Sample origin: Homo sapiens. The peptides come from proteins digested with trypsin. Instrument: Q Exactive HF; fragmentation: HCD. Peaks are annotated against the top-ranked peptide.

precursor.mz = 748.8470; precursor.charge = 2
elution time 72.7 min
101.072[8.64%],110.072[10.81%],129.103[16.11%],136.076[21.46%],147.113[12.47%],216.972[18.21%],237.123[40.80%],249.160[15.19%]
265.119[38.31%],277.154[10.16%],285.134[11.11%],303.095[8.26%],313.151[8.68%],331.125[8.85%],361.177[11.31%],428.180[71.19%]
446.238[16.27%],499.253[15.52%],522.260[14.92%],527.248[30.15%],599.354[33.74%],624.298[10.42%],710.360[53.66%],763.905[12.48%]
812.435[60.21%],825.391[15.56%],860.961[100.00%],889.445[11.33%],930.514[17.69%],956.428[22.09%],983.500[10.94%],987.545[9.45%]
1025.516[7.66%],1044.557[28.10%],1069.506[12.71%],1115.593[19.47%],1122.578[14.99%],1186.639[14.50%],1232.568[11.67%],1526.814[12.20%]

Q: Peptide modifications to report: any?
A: No reportable modification.

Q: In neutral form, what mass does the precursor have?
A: M = (m/z − 1.00728) × 2 = 1495.679 Da.

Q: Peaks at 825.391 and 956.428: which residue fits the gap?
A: The spacing comes out at 131.037. That corresponds to methionine (M), residue mass 131.040.

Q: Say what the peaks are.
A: 147.113 -> y1+; 710.360 -> y7+; 825.391 -> y8+; 956.428 -> y9+; 1069.506 -> y10+; 1232.568 -> y11+; 265.119 -> b2+; 428.180 -> b3+; 129.103 -> y1-H2O+; 237.123 -> a2+; 110.072 -> imm. H; 136.076 -> imm. Y

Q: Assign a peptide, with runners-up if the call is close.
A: TYYLMDPSGNAHK, probability 0.99

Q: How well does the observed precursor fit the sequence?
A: Theory gives m/z 748.8456; the error is then +1.9 ppm.

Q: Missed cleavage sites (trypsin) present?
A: No, none.

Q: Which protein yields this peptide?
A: 3-phosphoinositide-dependent protein kinase 1 (PDPK1, O15530), residues 522 to 534.

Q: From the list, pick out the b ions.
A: b2 and b3.